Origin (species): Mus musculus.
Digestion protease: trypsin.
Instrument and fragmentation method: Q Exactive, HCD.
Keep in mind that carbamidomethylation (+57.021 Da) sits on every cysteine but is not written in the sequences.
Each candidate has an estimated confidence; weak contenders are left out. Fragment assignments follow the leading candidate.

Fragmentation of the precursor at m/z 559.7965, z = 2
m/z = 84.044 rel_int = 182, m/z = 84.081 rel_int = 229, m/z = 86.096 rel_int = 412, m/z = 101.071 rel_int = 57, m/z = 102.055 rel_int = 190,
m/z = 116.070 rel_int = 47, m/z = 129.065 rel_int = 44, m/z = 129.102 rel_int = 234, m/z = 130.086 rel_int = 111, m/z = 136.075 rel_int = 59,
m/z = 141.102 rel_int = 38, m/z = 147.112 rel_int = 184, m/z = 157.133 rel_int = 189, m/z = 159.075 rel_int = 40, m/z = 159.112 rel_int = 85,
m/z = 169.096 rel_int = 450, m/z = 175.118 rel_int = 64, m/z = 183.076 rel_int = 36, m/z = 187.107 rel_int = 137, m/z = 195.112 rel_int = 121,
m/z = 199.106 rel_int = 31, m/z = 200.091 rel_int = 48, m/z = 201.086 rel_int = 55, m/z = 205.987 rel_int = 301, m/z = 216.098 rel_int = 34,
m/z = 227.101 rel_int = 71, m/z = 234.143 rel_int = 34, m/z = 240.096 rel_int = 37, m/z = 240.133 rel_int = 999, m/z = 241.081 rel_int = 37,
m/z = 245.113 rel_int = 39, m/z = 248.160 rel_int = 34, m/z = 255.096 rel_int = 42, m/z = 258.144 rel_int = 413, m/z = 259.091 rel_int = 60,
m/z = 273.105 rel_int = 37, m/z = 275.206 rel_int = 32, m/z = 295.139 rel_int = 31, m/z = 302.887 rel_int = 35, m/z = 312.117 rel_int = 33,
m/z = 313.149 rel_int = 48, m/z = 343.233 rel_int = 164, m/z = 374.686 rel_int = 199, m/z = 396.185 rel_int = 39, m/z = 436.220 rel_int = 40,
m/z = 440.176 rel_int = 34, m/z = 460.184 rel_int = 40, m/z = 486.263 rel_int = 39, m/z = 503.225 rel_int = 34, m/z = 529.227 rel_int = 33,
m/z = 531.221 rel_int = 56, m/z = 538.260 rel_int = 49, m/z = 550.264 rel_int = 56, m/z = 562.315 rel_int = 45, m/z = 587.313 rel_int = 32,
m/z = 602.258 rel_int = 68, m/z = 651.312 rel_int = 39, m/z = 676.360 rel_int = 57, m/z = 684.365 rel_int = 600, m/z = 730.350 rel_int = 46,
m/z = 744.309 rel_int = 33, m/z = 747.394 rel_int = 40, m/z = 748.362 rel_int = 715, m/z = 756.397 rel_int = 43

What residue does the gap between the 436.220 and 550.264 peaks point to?
The match is asparagine (N): gap 114.044, residue mass 114.043.

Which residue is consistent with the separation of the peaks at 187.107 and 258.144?
Spacing 71.037 -> alanine (A), residue mass 71.037.

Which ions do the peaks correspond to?
147.112 [y1 +K], 436.220 [y4 +M[+15.9949]AA], 550.264 [y5 +N], 651.312 [y6 +T], 748.362 [y7 +P], 374.686 [y7(2+)], 187.107 [b2 +VS], 258.144 [b3 +A], 129.102 [y1-18], 130.086 [y1-17], 486.263 [y5-64], 587.313 [y6-64], 684.365 [y7-64], 730.350 [y7-18], 169.096 [b2-18], 240.133 [b3-18], 159.112 [a2], 159.075 [SA internal], 199.106 [PT internal], 216.098 [TN internal], 295.139 [PTN-18 internal], 313.149 [PTN internal], 460.184 [PTNM[+15.9949] internal], 531.221 [PTNM[+15.9949]A internal], 602.258 [PTNM[+15.9949]AA internal], 84.081 [Imm-K-17], 86.096 [Imm-L/I]

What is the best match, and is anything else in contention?
1. VSAIPTNM[+15.9949]AAK [firm, 99%]